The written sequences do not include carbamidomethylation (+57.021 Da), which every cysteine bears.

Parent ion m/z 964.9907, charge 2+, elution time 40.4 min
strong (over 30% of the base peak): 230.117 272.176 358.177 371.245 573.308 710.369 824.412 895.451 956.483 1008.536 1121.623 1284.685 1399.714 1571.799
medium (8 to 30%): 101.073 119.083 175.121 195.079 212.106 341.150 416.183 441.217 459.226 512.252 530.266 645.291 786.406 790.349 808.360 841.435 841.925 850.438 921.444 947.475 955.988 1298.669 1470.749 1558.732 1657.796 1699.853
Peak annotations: Q immonium = 101.073; y(1) = 175.121; b(2)-H2O = 212.106; b(2) = 230.117; y(2) = 272.176; b(3)-NH3 = 341.150; b(3) = 358.177; y(3) = 371.245; internal QTAD = 416.183; b(4)-H2O = 441.217; b(4) = 459.226; b(5)-H2O = 512.252; b(5) = 530.266; y(5) = 573.308; b(6) = 645.291; y(6) = 710.369; y(14)(2+) = 786.406; b(7)-H2O = 790.349; b(7) = 808.360; y(7) = 824.412; y(15)-H2O(2+) = 841.435; y(15)-NH3(2+) = 841.925; y(15)(2+) = 850.438; y(8) = 895.451; b(8) = 921.444; precursor-H2O(2+) = 955.988; precursor-NH3(2+) = 956.483; y(9) = 1008.536; y(10) = 1121.623; y(11) = 1284.685; y(12) = 1399.714; y(13) = 1470.749; b(14) = 1558.732; y(14) = 1571.799; b(15) = 1657.796; y(15) = 1699.853
Best hit: TQQTADYILANHSDVPR (confidence 99%)
Formula: C82H129N25O29
Matched intensity: 95%
Bond coverage: 14 of 16
Order taken from the database: T1-Q2, S13-D14

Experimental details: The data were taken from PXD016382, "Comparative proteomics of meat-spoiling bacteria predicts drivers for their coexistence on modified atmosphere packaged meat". Sample conditions: material: bacterial cells; medium: meat simulation medium; time: exponential growth phase. Digestion of the proteins employed trypsin. Run on Q Exactive HF-X, fragmented with HCD.